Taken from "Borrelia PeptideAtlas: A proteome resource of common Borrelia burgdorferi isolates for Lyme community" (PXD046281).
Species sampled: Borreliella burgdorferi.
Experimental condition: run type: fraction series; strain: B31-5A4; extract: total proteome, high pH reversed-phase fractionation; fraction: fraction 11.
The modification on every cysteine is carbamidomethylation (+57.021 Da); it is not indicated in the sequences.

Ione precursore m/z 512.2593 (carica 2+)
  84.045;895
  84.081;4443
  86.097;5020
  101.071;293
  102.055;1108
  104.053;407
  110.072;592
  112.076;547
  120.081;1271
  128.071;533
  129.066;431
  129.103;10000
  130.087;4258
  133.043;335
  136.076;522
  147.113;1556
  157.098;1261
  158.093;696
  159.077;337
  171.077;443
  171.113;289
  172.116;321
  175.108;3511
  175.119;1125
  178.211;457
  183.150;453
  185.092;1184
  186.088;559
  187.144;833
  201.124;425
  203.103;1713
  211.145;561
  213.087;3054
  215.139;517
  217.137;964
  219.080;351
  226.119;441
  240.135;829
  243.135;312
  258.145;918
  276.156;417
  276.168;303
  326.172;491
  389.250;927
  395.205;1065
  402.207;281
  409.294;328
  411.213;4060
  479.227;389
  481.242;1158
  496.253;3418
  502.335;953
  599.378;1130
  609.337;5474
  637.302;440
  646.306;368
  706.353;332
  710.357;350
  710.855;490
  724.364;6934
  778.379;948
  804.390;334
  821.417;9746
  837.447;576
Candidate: [Acetyl]-SGIN[Deamidated]TLYGR (confidence 85%) / [Acetyl]-SGIN[Deamidated]LTYGR (confidence 10%)
Modified residues: acetylation on the N-terminus and deamidation on N4 | Explained intensity: 24% | Neutral mass: 1022.504 Da
Ions assigned for the leading candidate: {"y1": 175.12, "y3": 395.21, "y5": 609.34, "y6": 724.36, "y7": 837.45, "y1-NH3": 158.09, "y6-H2O": 706.35, "a1": 102.06, "a2": 159.08, "Imm-L/I": 86.10, "Imm-Y": 136.08}